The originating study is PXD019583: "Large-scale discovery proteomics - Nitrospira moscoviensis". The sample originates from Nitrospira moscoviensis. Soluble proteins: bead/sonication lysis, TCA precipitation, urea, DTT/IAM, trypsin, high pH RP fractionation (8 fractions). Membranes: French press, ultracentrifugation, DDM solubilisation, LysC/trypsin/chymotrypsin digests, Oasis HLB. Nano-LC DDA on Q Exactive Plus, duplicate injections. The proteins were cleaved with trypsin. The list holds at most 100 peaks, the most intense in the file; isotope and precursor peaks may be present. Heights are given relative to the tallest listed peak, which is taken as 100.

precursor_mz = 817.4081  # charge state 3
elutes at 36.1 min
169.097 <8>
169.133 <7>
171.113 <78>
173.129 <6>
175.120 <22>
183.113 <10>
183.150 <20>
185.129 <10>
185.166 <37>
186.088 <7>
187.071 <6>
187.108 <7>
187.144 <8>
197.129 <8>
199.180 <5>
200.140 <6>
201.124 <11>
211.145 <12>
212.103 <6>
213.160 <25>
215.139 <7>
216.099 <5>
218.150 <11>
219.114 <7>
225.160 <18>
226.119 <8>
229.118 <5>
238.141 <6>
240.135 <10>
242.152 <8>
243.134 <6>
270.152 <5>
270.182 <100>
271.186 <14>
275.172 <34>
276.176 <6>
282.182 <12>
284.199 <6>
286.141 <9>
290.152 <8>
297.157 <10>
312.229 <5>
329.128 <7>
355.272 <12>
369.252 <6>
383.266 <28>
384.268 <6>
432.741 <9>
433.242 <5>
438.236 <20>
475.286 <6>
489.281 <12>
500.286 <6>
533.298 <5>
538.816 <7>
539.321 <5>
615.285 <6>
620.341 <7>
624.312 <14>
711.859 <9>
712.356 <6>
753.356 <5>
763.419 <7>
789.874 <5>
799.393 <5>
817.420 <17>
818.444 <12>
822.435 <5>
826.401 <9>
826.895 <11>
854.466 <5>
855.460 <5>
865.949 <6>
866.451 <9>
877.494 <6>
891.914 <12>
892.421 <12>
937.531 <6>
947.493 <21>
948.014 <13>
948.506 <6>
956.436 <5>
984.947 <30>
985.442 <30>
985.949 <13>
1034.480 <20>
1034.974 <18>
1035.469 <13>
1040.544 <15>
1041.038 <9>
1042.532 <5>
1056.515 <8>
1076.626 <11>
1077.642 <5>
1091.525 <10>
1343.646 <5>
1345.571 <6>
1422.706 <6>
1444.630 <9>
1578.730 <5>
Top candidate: AVVIVGEMGGDLEERAAEWYGAK
Confidence: 99%
Could also be: none in contention
Chemical formula: C108H168N28O35S | Calculated mass: 2449.1948 Da | Protein match: ATP citrate lyase, alpha subunit (aclA, A0A0K2G940) | Protein positions: 225-247 | Organism: Nitrospira moscoviensis | Precursor neutral mass: 2449.202 Da | Residues the ladder does not order: A1-V2, G9-D11, L12-A17, A22-K23
Annotated peaks:
* 171.113 = b2
* 200.140 = y2-H2O
* 201.124 = y2-NH3
* 218.150 = y2
* 270.182 = b3
* 271.186 = b3 iso1
* 275.172 = y3
* 276.176 = y3 iso1
* 286.141 = int(VGE)
* 312.229 = int(VVI)
* 355.272 = a4
* 369.252 = int(VIVG)
* 383.266 = b4
* 384.268 = b4 iso1
* 438.236 = y4
* 624.312 = y5
* 711.859 = y12 2+
* 712.356 = y12 2+ iso1
* 753.356 = y6
* 826.401 = y15 2+
* 891.914 = y16 2+
* 892.421 = y16 2+ iso1
* 956.436 = y17 2+
* 984.947 = y18 2+
* 985.442 = y18 2+ iso1
* 985.949 = y18 2+ iso2
* 1034.480 = y19 2+
* 1034.974 = y19 2+ iso1
* 1035.469 = y19 2+ iso2
* 1422.706 = y12